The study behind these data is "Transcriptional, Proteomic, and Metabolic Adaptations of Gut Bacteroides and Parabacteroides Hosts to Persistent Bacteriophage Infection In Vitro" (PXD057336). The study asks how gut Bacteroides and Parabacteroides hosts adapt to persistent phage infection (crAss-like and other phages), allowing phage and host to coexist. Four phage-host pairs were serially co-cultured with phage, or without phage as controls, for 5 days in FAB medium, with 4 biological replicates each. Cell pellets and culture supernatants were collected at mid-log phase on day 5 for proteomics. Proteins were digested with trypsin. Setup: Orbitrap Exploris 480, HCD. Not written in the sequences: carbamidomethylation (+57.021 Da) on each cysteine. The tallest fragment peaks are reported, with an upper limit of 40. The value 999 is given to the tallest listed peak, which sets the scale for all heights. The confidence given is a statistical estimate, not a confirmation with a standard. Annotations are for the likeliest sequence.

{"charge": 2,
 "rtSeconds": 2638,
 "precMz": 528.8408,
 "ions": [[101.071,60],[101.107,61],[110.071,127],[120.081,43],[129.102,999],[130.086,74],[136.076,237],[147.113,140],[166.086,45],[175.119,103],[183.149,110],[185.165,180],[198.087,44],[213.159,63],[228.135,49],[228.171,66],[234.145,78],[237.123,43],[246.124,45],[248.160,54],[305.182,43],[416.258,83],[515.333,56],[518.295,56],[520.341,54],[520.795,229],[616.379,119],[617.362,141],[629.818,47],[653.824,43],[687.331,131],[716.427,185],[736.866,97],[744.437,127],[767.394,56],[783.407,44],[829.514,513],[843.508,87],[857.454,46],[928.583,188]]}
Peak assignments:
147.113  y1 +K
234.145  y2 +S
305.182  y3 +A
518.295  y5 +NV
617.362  y6 +V
716.427  y7 +V
829.514  y8 +L
928.583  y9 +V
228.171  b2 +KV
129.102  y1-18
130.086  y1-17
101.107  a1
Candidates:
1. KVLVVNVASK, 0.99
Molecular formula: C48H89N13O13
Calculated mass: 1055.6703 Da
Cleavages seen: 8 of 9
Neutral mass: 1055.667 Da
Order not shown by the fragments: N6-V7
Further peaks fit a co-eluting peptide: QSVQTVGAIR, 2+, precursor 529.80. Ions: y1 175.119, y4 416.258, y5 515.333, y6 616.379, y7 744.437, y8 843.508